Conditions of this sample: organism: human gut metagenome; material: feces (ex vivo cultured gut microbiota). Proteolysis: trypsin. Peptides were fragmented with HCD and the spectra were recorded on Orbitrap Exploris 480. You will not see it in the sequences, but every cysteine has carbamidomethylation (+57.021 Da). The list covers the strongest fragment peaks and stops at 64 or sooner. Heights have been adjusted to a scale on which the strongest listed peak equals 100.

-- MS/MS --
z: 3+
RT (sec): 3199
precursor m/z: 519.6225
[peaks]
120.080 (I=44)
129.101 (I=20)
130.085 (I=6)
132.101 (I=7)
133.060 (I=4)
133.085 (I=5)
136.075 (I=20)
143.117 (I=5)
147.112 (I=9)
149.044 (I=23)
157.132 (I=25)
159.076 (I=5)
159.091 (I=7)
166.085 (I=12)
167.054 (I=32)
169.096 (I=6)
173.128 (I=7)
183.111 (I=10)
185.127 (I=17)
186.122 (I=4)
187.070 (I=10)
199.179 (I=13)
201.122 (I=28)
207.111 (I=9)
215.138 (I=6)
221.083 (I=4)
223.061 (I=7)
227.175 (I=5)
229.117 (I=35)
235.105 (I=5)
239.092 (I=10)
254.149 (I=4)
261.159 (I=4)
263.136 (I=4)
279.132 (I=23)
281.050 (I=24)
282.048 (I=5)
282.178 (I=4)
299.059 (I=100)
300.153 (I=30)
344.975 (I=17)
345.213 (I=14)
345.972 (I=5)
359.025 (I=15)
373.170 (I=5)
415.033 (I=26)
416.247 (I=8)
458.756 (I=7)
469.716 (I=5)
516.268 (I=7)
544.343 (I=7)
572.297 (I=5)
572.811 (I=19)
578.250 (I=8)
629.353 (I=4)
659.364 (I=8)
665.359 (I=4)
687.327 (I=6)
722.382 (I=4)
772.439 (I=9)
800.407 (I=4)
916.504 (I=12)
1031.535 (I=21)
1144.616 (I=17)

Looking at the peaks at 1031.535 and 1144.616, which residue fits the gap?
Observed difference: 113.081. Matching residue: leucine or isoleucine (L/I). Residue mass: 113.084.

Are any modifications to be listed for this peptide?
Negative.

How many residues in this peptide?
Length: 15 residues.

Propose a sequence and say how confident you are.
IDAILDGSIDKAPTK (high)

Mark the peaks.
129.101 y1-H2O; 130.085 y1-NH3; 147.112 y1; 201.122 a2; 229.117 b2; 300.153 b3; 345.213 y3; 373.170 internal LDGS; 416.247 y4; 458.756 y9²⁺; 516.268 y10²⁺; 544.343 y5; 572.811 y11²⁺; 629.353 y12²⁺; 659.364 y6; 722.382 y14²⁺; 916.504 y9; 1031.535 y10; 1144.616 y11